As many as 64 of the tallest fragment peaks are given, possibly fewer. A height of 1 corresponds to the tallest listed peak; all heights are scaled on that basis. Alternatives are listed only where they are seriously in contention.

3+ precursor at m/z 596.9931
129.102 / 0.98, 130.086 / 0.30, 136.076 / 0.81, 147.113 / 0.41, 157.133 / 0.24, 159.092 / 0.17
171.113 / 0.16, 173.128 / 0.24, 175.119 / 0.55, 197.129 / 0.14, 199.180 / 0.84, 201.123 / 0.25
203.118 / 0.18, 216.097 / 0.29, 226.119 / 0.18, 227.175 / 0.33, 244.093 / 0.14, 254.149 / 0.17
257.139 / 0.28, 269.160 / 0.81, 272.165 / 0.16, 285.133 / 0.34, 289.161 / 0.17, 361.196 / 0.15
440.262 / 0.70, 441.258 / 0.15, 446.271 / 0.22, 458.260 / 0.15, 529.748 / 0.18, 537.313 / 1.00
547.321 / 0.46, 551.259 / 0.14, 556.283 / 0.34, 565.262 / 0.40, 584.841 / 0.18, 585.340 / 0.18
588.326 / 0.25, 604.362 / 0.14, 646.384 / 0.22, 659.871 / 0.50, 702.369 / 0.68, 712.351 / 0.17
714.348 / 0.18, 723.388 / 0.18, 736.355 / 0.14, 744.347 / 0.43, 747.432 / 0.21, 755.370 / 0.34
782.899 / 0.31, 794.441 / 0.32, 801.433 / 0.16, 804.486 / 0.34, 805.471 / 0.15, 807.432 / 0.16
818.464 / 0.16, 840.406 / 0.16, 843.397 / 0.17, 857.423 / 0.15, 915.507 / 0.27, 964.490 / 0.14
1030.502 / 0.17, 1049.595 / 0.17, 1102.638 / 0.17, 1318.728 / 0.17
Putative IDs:
1. HFSALMGLQSLKDTIK (99%)
Modifications: none
Chemical formula: C80H133N21O23S
Precursor mass error: -1.6 ppm
Share of listed intensity explained: 23%
Bond coverage: 8 of 15
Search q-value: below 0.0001
From protein: Leukotriene A(4) hydrolase (A0A7M7G9D0)
Location: 380-395
Observed mass: 1787.957 Da
Peak labels: {"y1+": 147.113, "y5+": 604.362, "y7+": 804.486, "y10+": 1102.638, "b2+": 285.133, "b5+": 556.283, "b7+": 744.347, "b8+": 857.423, "y1-H2O+": 129.102, "y1-NH3+": 130.086, "y4-H2O+": 458.260, "y8-NH3+": 915.507, "a2+": 257.139}

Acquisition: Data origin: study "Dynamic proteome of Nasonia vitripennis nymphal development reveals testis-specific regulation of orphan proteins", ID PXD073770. Origin (species): Nasonia vitripennis. The protein sample was treated with trypsin for digestion. Acquisition instrument: Q Exactive HF.